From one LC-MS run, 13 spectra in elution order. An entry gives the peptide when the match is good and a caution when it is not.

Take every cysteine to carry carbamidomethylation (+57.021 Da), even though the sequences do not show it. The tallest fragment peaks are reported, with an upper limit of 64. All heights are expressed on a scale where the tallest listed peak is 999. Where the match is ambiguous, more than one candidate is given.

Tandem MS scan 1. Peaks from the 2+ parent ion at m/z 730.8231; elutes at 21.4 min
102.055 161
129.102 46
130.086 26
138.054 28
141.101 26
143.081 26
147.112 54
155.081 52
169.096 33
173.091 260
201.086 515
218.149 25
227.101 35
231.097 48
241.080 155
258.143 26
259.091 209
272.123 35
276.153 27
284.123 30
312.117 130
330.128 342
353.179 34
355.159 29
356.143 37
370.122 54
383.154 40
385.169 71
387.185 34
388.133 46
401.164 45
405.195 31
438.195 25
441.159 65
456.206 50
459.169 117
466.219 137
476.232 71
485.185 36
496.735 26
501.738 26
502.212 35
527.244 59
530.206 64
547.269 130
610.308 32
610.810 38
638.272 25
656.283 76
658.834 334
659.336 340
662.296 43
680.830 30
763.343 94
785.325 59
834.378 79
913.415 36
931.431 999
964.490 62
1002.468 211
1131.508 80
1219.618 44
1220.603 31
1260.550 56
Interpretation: unidentified

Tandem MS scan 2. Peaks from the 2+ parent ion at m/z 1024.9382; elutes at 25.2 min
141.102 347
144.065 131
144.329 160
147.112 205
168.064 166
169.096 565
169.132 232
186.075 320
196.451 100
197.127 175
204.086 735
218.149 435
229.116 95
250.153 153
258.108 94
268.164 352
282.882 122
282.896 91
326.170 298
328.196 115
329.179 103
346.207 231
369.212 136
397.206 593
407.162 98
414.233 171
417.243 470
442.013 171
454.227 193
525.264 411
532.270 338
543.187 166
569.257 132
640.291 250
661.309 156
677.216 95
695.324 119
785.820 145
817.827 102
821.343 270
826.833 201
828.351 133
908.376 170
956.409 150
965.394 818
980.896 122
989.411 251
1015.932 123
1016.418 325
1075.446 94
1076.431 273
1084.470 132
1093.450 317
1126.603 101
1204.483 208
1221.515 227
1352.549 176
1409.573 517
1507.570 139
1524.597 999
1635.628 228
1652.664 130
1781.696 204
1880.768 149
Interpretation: no confident match

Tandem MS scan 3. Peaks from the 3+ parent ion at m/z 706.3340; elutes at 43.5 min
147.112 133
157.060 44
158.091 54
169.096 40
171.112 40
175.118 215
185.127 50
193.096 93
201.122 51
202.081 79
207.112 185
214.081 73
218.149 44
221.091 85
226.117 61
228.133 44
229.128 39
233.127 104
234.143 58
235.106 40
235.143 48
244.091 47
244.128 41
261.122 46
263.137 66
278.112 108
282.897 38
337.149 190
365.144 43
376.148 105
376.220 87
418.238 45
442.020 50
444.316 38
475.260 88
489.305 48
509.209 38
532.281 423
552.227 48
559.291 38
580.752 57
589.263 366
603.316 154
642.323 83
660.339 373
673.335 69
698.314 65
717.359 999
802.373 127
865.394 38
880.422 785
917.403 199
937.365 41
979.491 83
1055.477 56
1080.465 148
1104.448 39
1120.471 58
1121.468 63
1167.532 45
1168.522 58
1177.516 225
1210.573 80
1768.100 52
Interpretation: no reliable match

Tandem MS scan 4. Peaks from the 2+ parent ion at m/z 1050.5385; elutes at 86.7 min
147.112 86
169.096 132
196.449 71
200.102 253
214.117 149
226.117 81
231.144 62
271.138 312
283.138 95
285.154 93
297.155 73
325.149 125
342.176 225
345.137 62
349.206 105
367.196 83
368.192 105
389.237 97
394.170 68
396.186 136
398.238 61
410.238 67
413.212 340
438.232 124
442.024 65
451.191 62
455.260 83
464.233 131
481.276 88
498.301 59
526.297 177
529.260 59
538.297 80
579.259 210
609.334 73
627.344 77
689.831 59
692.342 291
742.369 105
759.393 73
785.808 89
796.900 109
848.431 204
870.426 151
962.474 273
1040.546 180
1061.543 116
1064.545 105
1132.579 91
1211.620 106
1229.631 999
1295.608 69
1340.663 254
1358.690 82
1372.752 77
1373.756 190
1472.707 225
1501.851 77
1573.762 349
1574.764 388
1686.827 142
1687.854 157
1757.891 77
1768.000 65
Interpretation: AAAQALTDQPAVNGVIDDTTK picked at isotope +1 [90%]
Assigned peaks: [(147.112, "y1"), (169.096, "int(PA)"), (200.102, "int(AQ)"), (214.117, "b3"), (226.117, "int(QP)"), (271.138, "int(AAQ)"), (285.154, "int(AVN)"), (297.155, "int(QPA)"), (325.149, "b4-17"), (342.176, "b4"), (345.137, "int(TDQ)"), (349.206, "y3"), (396.186, "b5-17"), (413.212, "b5"), (464.233, "y4"), (498.301, "a6"), (526.297, "b6"), (538.297, "int(PAVNGV)"), (579.259, "y5"), (609.334, "b7-18"), (627.344, "b7"), (692.342, "y6"), (742.369, "b8"), (848.431, "y8"), (870.426, "b9"), (962.474, "y9"), (1061.543, "y10"), (1132.579, "y11"), (1211.620, "y12-18"), (1229.631, "y12"), (1340.663, "y13-17"), (1472.707, "y14"), (1573.762, "y15"), (1574.764, "y15 iso1"), (1757.891, "y17")]

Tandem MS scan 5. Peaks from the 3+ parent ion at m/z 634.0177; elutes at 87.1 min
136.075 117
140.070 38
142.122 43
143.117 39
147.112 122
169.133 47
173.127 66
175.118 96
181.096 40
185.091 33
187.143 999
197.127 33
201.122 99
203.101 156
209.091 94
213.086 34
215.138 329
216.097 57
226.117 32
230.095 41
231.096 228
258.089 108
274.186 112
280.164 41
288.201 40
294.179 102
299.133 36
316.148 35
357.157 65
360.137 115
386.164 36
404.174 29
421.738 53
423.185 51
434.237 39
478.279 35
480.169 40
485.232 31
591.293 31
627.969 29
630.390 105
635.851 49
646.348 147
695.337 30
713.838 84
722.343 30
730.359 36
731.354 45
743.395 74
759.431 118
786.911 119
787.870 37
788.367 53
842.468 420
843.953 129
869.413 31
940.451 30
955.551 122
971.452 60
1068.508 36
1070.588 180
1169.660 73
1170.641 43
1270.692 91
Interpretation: none found

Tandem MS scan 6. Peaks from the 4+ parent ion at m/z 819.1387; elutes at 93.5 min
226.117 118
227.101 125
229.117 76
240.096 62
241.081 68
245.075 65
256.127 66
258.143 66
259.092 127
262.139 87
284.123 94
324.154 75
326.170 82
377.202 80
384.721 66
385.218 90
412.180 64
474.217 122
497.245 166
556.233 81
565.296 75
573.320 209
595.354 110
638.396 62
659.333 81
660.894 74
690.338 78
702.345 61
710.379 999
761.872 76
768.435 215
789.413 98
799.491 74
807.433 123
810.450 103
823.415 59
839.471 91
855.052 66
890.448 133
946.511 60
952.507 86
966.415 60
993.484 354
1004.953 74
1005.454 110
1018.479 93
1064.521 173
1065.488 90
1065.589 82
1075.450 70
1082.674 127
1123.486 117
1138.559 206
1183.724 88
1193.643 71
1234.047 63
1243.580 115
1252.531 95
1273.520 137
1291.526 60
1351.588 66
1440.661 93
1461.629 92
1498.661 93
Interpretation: not identified

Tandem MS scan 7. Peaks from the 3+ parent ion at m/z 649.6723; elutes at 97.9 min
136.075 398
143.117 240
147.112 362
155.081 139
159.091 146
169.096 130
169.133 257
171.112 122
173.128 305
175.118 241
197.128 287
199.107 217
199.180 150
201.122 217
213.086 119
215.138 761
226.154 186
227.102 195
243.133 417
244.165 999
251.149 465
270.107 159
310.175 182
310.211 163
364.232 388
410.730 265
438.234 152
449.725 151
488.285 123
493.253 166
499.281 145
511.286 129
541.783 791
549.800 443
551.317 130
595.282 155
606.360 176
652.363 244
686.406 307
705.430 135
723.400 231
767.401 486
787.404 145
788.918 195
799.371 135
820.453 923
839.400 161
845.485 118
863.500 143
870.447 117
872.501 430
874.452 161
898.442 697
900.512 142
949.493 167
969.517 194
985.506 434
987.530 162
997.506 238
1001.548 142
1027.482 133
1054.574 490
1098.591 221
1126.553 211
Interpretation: no confident match

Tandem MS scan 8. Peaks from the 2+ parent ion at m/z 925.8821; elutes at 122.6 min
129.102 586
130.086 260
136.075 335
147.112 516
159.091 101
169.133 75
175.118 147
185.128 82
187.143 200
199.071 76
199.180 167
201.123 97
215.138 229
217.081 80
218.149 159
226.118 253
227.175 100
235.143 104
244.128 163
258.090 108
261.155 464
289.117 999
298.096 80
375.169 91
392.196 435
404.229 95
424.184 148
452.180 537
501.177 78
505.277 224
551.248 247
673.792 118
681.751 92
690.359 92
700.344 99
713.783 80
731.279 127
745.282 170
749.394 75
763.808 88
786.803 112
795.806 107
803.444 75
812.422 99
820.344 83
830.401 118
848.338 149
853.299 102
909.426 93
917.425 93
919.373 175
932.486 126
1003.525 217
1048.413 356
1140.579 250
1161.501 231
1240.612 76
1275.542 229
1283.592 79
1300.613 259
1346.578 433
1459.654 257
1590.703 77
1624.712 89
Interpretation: no confident match

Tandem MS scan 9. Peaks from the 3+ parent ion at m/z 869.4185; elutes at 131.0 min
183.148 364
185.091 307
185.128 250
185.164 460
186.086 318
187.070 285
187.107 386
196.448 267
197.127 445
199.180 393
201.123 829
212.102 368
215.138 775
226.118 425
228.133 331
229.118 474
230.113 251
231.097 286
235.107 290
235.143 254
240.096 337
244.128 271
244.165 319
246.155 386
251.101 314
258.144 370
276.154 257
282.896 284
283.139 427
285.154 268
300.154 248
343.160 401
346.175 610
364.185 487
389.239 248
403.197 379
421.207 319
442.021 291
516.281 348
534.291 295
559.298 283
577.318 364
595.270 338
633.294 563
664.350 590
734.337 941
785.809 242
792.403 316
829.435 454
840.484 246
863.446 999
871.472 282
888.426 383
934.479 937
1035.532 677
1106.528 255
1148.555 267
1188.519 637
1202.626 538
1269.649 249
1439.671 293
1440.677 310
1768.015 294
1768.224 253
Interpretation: no confident match

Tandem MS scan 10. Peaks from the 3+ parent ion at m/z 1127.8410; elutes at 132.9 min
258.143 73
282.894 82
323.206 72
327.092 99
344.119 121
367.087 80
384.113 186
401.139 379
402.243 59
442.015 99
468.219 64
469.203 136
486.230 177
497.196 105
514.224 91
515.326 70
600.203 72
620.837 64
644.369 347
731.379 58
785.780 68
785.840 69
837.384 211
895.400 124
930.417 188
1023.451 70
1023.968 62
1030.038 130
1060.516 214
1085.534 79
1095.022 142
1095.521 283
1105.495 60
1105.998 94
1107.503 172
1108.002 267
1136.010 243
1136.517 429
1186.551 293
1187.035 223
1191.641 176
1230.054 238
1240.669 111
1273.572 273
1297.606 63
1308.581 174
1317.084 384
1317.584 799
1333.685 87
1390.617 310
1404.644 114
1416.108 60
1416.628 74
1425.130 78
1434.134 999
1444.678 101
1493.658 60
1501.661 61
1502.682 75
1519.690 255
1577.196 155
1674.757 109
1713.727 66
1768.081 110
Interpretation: not identified

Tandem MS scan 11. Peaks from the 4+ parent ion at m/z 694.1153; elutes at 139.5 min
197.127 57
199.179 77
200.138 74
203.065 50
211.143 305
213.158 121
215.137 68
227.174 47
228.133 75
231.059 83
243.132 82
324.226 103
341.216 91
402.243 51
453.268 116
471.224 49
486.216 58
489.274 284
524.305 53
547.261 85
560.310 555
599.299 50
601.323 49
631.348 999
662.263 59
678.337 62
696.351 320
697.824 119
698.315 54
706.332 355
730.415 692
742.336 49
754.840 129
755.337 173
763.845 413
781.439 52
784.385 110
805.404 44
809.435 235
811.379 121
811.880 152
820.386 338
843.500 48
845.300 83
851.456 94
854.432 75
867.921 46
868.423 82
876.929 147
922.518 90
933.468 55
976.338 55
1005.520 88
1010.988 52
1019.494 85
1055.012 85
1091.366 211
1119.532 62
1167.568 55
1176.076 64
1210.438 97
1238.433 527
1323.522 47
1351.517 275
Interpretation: unassigned

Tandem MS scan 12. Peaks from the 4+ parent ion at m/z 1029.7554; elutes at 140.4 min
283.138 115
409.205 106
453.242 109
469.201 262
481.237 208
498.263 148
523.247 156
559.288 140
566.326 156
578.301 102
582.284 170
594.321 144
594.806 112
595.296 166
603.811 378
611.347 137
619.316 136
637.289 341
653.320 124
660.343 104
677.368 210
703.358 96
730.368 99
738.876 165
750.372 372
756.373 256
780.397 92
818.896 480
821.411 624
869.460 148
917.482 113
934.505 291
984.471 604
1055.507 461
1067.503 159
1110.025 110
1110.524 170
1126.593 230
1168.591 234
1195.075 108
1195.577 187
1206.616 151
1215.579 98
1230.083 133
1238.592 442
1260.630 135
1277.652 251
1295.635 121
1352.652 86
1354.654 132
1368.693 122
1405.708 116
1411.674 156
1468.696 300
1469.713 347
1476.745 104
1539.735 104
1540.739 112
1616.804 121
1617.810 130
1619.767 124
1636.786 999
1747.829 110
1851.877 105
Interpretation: unknown

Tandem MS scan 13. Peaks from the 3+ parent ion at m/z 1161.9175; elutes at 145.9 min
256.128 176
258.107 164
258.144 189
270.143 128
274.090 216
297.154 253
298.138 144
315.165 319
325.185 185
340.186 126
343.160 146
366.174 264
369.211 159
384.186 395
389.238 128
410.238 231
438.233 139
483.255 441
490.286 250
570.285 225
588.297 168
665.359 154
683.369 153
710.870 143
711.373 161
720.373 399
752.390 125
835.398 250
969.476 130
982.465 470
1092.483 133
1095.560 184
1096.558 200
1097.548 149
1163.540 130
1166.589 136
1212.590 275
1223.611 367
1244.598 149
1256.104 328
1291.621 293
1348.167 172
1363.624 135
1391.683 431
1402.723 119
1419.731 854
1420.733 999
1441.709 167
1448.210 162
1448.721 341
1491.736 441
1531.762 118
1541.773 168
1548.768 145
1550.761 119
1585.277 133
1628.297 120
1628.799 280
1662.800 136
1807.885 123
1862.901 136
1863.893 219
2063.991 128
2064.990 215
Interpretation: not identified

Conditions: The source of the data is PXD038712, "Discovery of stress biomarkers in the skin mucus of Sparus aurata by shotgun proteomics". This one is from Sparus aurata. Protease: trypsin. Spectra from Q Exactive.